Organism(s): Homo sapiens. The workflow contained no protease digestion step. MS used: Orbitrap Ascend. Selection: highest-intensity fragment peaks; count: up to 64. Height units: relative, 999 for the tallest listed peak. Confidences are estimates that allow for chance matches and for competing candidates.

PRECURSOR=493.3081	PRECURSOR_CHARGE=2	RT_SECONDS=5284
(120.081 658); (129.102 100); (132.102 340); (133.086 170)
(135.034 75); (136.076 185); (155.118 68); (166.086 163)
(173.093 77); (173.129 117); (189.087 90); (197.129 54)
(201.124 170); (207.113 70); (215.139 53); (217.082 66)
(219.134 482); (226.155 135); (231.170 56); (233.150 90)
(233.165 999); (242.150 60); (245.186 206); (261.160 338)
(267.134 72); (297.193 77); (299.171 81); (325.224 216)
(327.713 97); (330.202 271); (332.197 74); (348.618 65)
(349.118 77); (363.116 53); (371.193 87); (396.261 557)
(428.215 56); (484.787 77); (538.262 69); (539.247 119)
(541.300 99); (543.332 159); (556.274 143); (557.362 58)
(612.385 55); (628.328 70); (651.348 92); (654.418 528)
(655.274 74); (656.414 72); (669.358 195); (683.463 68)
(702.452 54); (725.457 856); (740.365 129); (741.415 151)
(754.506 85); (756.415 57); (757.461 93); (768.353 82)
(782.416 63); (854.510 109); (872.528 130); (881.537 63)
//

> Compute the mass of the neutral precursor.
The m/z less the proton mass (1.00728), all multiplied by 2, is 984.602 Da.

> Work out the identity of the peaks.
132.102 y1, 233.150 y2, 330.202 y3, 557.362 y5, 654.418 y6, 327.713 y6^2, 725.457 y7, 872.528 y8, 261.160 b2, 332.197 b3, 656.414 b6, 854.510 b8, 215.139 y2-18, 233.165 a2, 197.129 int(VP), 226.155 int(PK), 297.193 int(APK), 325.224 int(PKV), 396.261 int(APKV), 120.081 Imm-F

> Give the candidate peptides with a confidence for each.
IFAPKVPTL
Estimated confidence: 0.99
Could also be: none

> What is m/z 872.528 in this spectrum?
The peak at m/z 872.528 comes from y8, that is, the last 8 residues (FAPKVPTL), charge 1+.